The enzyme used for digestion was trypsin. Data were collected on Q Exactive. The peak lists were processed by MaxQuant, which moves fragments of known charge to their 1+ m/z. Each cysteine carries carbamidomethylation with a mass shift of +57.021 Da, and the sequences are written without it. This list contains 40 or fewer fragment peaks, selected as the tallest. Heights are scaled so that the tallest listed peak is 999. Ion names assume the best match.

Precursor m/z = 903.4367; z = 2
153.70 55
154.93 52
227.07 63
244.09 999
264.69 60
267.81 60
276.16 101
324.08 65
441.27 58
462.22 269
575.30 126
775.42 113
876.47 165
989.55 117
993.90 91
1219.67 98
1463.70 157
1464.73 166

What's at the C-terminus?
It is lysine (K).

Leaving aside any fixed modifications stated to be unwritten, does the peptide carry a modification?
No reportable modification.

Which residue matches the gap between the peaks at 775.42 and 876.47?
It works out to 101.05, which fits threonine (T) (residue mass 101.05).

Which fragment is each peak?
b2-NH3 at 227.07, b2 at 244.09, y2 at 276.16, y4 at 462.22, y5 at 575.30, y7 at 775.42, y8 at 876.47, y9 at 989.55, y13 at 1463.70

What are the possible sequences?
1. DQVDEETLTSILGEEK: 0.99

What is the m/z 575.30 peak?
The peak at m/z 575.30 is y5: the last 5 residues (LGEEK), charge 1+.

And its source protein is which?
Ryanodine receptor (unc-68, A0A2C9C3E8), residues 4909 to 4924; number of other genes with the same peptide: 1.

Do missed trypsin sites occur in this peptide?
No site was missed.

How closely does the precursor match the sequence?
Taking 903.4362 as the calculated m/z, the error equals +0.6 ppm.